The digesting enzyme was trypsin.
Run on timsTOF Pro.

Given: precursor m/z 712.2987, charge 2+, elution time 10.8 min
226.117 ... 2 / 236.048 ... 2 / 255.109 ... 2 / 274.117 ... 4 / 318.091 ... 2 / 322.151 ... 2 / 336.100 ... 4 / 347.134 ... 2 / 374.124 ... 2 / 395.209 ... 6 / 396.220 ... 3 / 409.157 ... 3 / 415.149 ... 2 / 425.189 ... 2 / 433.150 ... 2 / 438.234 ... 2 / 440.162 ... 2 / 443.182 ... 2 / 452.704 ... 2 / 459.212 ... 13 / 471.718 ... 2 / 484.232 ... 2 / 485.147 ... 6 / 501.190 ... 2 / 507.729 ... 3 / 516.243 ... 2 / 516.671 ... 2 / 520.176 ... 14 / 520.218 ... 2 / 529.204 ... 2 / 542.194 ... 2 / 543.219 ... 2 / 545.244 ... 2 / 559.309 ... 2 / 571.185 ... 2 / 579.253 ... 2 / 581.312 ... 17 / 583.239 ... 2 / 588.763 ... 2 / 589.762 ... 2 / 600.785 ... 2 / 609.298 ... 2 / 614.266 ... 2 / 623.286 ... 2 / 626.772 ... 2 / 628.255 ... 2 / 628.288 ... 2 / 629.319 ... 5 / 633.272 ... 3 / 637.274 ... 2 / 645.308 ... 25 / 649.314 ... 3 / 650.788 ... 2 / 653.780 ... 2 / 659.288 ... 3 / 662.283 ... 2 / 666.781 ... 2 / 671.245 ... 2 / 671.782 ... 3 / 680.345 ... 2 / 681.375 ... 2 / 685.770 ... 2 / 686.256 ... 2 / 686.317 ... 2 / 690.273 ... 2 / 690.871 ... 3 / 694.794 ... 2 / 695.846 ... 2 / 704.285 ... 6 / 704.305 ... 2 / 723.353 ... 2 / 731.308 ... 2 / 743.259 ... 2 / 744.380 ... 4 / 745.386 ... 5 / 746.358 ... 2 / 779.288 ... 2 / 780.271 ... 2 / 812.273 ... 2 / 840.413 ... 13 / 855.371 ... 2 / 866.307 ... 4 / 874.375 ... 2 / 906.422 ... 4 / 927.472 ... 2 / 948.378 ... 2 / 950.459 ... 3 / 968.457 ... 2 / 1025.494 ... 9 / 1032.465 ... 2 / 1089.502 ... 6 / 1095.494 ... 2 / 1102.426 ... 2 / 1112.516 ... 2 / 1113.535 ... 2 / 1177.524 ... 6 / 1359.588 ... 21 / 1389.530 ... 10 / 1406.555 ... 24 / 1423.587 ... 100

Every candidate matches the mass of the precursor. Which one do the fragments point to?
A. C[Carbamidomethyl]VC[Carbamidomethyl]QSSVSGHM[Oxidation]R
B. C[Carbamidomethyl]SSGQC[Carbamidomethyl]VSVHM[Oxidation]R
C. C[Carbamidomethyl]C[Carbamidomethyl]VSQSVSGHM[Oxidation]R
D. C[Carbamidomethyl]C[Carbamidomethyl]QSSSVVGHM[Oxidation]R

Answer: B
b and y ion matches: 4 for A, 13 for B, 4 for C and 4 for D.

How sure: confident, 99%
Fragment ions: 1423.587: precursor; 645.308: y5; 581.312: y5-CH4SO; 520.176: b5; 840.413: y7-CH4SO; 459.212: y3; 1025.494: y9-CH4SO; 1089.502: y9; 744.380: y6; 866.307: b8; 507.729: y8-H2O^2+; 1102.426: b10; 1112.516: y10-CH4SO; 623.286: y11-H2O^2+; 628.288: y5-NH3; 779.288: b7; 1032.465: y8; 545.244: y9^2+; 543.219: b10-NH3^2+; 588.763: y10^2+; 452.704: y7^2+; 322.151: y2